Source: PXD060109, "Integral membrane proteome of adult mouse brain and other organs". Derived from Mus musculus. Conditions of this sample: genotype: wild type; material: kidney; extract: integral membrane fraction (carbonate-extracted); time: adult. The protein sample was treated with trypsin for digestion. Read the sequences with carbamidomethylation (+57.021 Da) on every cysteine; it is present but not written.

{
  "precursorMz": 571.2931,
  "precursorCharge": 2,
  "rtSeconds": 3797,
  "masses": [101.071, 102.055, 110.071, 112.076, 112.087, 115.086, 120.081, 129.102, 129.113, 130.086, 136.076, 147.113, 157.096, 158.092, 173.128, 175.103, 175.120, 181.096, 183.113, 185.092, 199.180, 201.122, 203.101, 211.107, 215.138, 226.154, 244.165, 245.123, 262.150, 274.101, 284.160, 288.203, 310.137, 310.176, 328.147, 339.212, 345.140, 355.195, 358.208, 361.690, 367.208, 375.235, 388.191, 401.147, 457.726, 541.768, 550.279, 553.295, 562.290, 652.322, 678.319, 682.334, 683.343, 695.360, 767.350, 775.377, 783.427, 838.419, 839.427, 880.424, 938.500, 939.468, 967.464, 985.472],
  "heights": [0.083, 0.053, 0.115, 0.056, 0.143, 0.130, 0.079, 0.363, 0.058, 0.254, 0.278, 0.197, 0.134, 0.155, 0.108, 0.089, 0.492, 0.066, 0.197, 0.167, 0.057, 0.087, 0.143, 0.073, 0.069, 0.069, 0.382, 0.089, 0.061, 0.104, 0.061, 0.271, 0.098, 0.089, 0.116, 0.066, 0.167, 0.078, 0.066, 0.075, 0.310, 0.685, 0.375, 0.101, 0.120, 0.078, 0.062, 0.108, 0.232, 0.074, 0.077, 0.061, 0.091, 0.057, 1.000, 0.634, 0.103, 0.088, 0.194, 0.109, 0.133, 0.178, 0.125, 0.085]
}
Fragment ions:
- b7, 767.350
- y3, 375.235
- y7, 775.377
- y1, 175.120
- y7^2, 388.191
- b3, 367.208
- precursor-H2O^2, 562.290
- a2, 183.113
- a9, 939.468
- y1-NH3, 158.092
- imm R-NH3, 112.087
- b9, 967.464
- y8-NH3^2, 457.726
- b8, 880.424
- int LS-CO, 173.128
- int PGMD, 401.147
- y2-NH3, 245.123
- int LS, 201.122
- imm Q, 101.071
- y6, 678.319
- b6, 652.322
- b2, 211.107
- y3-NH3, 358.208
- a3, 339.212
- y2, 262.150
- imm R, 129.113
Best candidate: [Gln->pyro-Glu]-QVRPGMDLSR
Estimated confidence: confident, 99%
Mods: cyclisation to pyroglutamate on the N-terminus
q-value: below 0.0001
Source protein: Oxysterol-binding protein-related protein 8 (Osbpl8, B9EJ86)
Location: 413-422
Organism: Mus musculus
Order not fixed by the main ion series: Q1-V2, G5-M6